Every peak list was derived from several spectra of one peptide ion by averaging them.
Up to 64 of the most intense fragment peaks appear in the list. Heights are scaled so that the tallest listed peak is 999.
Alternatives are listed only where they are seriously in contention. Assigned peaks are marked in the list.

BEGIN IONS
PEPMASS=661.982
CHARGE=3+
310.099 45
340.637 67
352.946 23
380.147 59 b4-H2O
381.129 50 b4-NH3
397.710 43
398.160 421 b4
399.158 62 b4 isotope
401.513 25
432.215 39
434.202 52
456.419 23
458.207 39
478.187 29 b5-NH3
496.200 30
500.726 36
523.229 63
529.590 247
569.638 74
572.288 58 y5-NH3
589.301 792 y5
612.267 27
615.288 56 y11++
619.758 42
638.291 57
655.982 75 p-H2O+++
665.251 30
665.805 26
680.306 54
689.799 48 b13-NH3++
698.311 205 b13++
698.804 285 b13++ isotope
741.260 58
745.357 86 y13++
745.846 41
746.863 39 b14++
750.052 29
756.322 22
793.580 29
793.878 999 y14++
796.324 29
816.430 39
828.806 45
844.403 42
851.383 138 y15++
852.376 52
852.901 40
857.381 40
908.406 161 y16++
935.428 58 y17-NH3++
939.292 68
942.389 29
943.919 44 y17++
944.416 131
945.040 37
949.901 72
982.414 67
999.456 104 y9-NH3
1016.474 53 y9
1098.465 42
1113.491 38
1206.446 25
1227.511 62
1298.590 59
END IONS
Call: PANDPPYGRPTNDPPYGR
Certainty: 99%
Competing matches: none
Modified residues: none; Explained intensity: 64%; Stretches of unproven order: P6-Y7, G8-R9, P10-D13, P15-R18

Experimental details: Organism of origin: Zea mays. Ions fragmented via CID.